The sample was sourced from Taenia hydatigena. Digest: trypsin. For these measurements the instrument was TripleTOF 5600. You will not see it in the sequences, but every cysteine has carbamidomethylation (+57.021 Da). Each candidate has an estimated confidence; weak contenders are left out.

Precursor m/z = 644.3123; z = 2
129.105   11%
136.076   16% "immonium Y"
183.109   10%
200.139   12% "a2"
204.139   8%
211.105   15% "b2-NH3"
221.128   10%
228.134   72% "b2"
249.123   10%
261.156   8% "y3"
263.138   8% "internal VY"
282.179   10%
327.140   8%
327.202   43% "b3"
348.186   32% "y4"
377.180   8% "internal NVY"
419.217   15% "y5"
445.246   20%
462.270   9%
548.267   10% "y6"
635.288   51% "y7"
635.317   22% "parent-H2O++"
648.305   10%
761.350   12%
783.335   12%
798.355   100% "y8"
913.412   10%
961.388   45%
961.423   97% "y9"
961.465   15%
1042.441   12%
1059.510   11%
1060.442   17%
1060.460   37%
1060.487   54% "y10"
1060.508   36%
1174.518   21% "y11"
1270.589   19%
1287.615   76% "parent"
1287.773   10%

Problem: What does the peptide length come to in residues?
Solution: 12 residues long.

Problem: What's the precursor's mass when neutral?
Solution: The value is 1286.610 Da, the product of (m/z − 1.00728) and 2.

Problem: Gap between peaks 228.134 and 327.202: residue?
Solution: The residue mass of valine (V) is 99.068, which matches the gap of 99.068.

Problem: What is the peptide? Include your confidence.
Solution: INVYYSEASGGK (high, 99%)

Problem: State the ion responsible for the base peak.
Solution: That's y8 at m/z 798.355, in other words the last 8 residues (YSEASGGK), charge 1+.

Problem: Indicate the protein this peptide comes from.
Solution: Tubulin beta chain (TcWFU_008989, A0ABR4QHY0, Taenia crassiceps), residues 47 to 58; number of other genes with the same peptide: 1.

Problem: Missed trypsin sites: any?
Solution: None present.

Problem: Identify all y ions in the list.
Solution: y3, y4, y5, y6, y7, y8, y9, y10 and y11.